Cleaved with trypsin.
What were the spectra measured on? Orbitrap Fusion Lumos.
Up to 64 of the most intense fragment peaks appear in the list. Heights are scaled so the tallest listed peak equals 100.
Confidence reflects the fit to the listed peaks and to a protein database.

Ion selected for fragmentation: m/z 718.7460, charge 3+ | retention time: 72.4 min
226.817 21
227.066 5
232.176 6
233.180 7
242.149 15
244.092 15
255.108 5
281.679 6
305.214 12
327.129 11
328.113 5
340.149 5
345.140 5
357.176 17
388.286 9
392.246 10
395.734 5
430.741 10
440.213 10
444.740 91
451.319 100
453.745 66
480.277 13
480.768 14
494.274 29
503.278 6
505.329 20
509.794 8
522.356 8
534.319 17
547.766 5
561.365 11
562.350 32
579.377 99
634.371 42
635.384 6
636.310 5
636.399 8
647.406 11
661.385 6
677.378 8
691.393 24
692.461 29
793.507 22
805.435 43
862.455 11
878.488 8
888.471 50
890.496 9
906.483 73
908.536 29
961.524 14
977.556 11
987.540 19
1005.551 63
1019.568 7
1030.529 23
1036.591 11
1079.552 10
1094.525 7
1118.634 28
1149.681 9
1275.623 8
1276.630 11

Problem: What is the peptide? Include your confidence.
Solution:
  [TMTpro]-SLEGNTVLQDTLQK[TMTpro]	confident

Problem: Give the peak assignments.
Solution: 242.149: internal LQ, 244.092: internal QD, 281.679: y2-NH3++, 305.214: intact tag, 327.129: internal QDT-H2O, 345.140: internal QDT, 357.176: internal LQD, 392.246: b1, 451.319: y1, 505.329: b2, 509.794: y6-H2O++, 561.365: y2-H2O, 562.350: y2-NH3, 579.377: y2, 634.371: b3, 691.393: b4, 692.461: y3, 793.507: y4, 805.435: b5, 878.488: a6, 888.471: b6-H2O, 906.483: b6, 908.536: y5, 977.556: a7, 987.540: b7-H2O, 1005.551: b7, 1019.568: y6-NH3, 1036.591: y6, 1118.634: b8, 1149.681: y7
Probably co-isolated: [TMTpro]-TQLQDAVPM[Oxidation]TLGQEFR, 3+, precursor 718.71. Ions: 534.319: b2, 636.310: y5, 647.406: b3, 961.524: b6, 1094.525: y9